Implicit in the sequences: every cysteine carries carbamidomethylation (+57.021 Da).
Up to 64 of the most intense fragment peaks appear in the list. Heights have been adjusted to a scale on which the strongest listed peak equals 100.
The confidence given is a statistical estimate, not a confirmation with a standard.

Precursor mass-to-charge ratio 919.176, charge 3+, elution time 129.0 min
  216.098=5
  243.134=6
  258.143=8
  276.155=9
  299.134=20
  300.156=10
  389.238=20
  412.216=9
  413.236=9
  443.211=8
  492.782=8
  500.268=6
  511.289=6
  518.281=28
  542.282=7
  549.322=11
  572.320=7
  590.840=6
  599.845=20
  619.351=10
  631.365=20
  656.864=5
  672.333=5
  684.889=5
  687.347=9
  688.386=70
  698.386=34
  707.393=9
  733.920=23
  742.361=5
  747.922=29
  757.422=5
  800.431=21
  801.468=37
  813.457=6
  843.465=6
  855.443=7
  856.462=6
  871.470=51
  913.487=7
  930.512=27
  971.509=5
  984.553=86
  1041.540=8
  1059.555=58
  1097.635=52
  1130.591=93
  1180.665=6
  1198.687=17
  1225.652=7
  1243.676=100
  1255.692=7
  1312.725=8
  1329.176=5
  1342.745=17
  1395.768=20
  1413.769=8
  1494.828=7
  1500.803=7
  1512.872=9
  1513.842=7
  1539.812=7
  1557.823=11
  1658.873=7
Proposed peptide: KAMLQDIAILTGGTVIAEEIGLELEK
P(correct): 99%
Other contenders: n/a
Formula: C122H211N29O40S
Bond coverage: 20 of 25
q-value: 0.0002
Observed mass: 2754.506 Da
Annotation:
y2: 276.155
y3: 389.238
y4: 518.281
y5: 631.365
y6: 688.386
y7: 801.468
y8: 930.512
y9: 1059.555
y10: 1130.591
y11: 1243.676
y12: 1342.745
y14: 1500.803
y15: 1557.823
y16: 1658.873
b5: 572.320
b6: 687.347
b7: 800.431
b8: 871.470
b9: 984.553
b9^2+: 492.782
b10: 1097.635
b10^2+: 549.322
b11: 1198.687
b11^2+: 599.845
b12: 1255.692
b13: 1312.725
b13^2+: 656.864
b14: 1413.769
b14^2+: 707.393
y2-H2O: 258.143
y4-H2O: 500.268
y9-H2O: 1041.540
y11-H2O: 1225.652
y15-H2O: 1539.812
b11-H2O: 1180.665
b11-H2O^2+: 590.840
b12-H2O^2+: 619.351
b14-H2O: 1395.768
b14-H2O^2+: 698.386
b15-H2O: 1494.828
b15-H2O^2+: 747.922
internal-TGG: 216.098
internal-EI: 243.134
internal-DIA: 300.156
internal-DIAI: 413.236
internal-IAEE: 443.211

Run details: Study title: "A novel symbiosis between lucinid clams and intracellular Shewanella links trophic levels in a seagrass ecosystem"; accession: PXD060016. Sample conditions: organism: Loripes orbiculatus with symbionts (Candidatus Thiodiazotropha taylori, Shewanella sp.); material: gill tissue; setting: intertidal seagrass sediment. Protease: trypsin. Acquisition: HCD on Q Exactive HF.